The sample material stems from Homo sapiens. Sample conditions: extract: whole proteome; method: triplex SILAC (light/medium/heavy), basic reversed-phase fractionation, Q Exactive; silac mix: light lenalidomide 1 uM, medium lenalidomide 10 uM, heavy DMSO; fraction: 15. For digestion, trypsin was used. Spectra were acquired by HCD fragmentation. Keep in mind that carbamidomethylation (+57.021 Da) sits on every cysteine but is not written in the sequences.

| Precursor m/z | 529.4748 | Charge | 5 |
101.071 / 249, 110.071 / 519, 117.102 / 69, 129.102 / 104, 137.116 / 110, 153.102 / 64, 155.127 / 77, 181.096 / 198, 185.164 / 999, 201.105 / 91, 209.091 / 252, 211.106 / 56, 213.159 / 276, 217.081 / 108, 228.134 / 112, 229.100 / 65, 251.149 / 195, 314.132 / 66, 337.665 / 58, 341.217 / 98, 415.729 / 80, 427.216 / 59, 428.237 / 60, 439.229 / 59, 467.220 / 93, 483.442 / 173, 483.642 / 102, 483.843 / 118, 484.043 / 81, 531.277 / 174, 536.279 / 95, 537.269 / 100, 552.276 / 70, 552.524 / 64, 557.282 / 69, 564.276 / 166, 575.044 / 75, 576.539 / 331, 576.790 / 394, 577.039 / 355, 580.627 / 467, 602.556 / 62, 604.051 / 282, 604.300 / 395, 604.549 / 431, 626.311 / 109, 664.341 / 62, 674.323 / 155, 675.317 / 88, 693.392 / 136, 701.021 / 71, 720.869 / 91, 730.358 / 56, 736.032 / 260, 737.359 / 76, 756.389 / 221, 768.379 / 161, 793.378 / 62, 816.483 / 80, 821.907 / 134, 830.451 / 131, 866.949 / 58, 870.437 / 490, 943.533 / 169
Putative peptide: LVQPSELHPM(ox)ACTHVLHKECIK (prob. 0.80)
Peak identities:
101.07	immonium Q
110.07	immonium H
129.10	y1-H2O
185.16	a2
213.16	b2
341.22	b3
580.63	y14+++
626.31	y15+++
736.03	y18+++
768.38	y19+++
821.91	y13++
870.44	y14++